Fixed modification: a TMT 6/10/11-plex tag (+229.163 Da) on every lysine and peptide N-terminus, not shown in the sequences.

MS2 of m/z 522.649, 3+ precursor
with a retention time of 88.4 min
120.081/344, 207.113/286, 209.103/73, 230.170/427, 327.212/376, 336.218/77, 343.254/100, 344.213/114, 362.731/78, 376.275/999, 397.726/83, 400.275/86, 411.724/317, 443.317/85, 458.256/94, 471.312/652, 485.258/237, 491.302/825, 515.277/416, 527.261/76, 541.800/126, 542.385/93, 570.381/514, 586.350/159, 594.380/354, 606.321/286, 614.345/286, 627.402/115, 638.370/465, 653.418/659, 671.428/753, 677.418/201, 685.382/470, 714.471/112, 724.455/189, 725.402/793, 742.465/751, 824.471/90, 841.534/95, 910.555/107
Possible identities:
- LGAVTAVSFDK (99%)
PTMs: only the fixed ones; Elemental formula: C66[13C]8H122N14[15N]2O20; Bond coverage: 10 of 10; Protein match: Peptidyl-alpha-hydroxyglycine alpha-amidating lyase 1 (Pal1, Q9V5E1); Protein positions: 108-118; Protein's organism: Drosophila melanogaster; Observed mass: 1564.925 Da; Order not shown by the fragments: none
Interpreted peaks: 376.275 (y1), 491.302 (y2), 638.370 (y3), 725.402 (y4), 824.471 (y5), 343.254 (b1), 400.275 (b2), 471.312 (b3), 570.381 (b4), 671.428 (b5), 742.465 (b6), 841.534 (b7), 653.418 (b5-H2O), 724.455 (b6-H2O), 910.555 (b8-H2O), 443.317 (a3), 542.385 (a4), 714.471 (a6), 120.081 (imm F), 230.170 (intact tag)

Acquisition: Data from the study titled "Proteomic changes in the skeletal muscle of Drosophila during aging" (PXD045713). The sample was prepared from Drosophila melanogaster. The sample: run type: fraction series; strain: w1118; material: thorax (skeletal muscle), male; mixed conditions: age 1 week and 8 weeks; fraction: 7. Proteins were subjected to digestion with trypsin. How were the spectra acquired? On Orbitrap Fusion, using HCD.